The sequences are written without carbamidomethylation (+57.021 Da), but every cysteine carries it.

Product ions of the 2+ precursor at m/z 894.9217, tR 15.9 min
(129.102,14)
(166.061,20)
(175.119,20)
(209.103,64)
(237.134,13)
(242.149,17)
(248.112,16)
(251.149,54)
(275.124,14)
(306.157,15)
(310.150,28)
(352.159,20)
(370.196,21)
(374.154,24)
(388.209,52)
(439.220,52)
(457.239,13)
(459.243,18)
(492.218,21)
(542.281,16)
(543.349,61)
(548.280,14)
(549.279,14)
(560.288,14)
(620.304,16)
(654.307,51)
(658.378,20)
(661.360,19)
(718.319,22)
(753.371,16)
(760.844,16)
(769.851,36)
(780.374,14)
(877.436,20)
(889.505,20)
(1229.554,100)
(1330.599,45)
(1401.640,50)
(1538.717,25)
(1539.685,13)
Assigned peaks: 175.119 y1+ | 306.157 y2+ | 492.218 y4+ | 718.319 y6+ | 1229.554 y11+ | 1330.599 y12+ | 1401.640 y13+ | 1538.717 y14+ | 769.851 y14++ | 251.149 b2+ | 388.209 b3+ | 459.243 b4+ | 560.288 b5+ | 760.844 y14-H2O++ | 370.196 b3-H2O+ | 542.281 b5-H2O+ | 209.103 internal HA | 275.124 internal HH | 310.150 internal HAT
Interpretation: IHHATPSQAQPEGEMR, 0.99
PTMs: none
Mass error: -4.7 ppm
Explained intensity: 57%
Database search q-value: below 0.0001
From protein: Coiled-coil domain-containing protein 92 (Ccdc92, Q8VDN4)
Taxon: Mus musculus
Precursor neutral mass: 1787.829 Da

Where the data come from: Biological source: Mus musculus. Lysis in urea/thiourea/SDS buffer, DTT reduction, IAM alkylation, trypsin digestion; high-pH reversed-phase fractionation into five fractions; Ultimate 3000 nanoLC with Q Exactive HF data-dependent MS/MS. Conditions of this sample: material: male germ cells; time: round spermatids; fraction: fraction 1. Digestion: trypsin. How were the spectra acquired? On Q Exactive HF, using HCD.